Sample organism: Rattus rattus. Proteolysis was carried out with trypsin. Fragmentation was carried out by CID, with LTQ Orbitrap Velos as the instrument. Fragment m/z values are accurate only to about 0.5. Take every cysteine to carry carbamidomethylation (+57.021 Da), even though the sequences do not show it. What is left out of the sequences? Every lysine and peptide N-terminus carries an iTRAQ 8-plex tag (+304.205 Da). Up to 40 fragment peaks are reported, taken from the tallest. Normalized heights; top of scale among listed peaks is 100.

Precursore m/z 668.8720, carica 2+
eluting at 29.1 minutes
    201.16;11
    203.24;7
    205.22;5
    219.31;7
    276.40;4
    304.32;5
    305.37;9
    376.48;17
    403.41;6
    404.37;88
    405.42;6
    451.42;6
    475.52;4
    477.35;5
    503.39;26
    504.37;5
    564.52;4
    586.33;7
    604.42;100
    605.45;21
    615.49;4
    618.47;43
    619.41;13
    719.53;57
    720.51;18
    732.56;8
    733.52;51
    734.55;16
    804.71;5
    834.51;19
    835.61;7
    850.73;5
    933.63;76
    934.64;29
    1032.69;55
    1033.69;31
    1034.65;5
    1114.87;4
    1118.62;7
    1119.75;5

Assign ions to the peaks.
y(5) at 604.42, b(1) at 404.37, y(8) at 933.63, y(6) at 719.53, b(4) at 733.52, b(3) at 618.47, y(8) 13C at 934.64, y(4) or b(2) at 503.39, y(5) 13C at 605.45, y(7) or b(5) at 834.51, y(6) 13C at 720.51, a(1) at 376.48, b(4) 13C at 734.55, b(3) 13C at 619.41, y(5)-18 at 586.33, b(1) 13C at 405.42, y(2) at 276.40, a(2) at 475.52

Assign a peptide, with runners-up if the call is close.
VVDDTNITR
Confidence in the match: near certain

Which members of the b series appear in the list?
b1, b3 and b4.

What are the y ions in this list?
y2, y5, y6 and y8.